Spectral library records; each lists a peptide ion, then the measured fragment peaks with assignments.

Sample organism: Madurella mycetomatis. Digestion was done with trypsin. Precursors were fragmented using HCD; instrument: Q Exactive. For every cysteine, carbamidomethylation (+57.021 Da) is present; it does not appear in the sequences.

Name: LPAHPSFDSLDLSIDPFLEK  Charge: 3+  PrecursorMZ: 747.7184
143.117	6	?
147.112	8	y1
157.097	6	int(PS-CO)
169.133	7	?
173.129	20	int(SL-CO)
175.119	8	?
178.134	5	?
179.049	5	?
183.113	7	int(SL-H2O)
185.092	11	int(PS)
186.123	7	?
201.123	22	int(SL)
213.087	7	int(DP)
217.133	17	int(PF-CO)
229.118	13	int(LD)
233.164	16	?
235.119	6	int(HP)
237.123	14	?
243.133	6	int(LE)
244.093	6	?
245.128	31	int(PF)
258.143	8	y2-H2O
276.155	8	y2
298.139	7	int(DSL-H2O)
303.214	10	?
306.155	16	int(PAH)
316.150	12	int(DSL)
358.211	16	int(PFL)
360.155	22	int(DPF)
376.672	5	?
389.238	23	y3
391.247	11	a4
419.239	33	b4
447.186	9	int(PSFD)
467.726	6	b9-H2O++
473.238	11	int(IDPF)
476.732	6	b9++
487.253	12	int(PFLE)
534.234	6	?
536.305	10	y4
560.270	7	?
619.298	6	?
633.360	100	y5
673.354	5	?
723.304	5	?
724.311	6	?
752.336	8	?
762.326	10	?
811.407	7	y14-NH3++
821.367	7	?
839.363	11	?
861.469	9	y7
865.418	16	b8
899.394	6	?
908.444	7	?
934.432	20	b9-H2O
948.503	24	y8
952.452	24	b9
999.489	5	?
1062.581	7	?
1067.472	16	?
1180.561	30	b11
1210.679	5	?
1249.557	5	?
Estimated confidence: near certain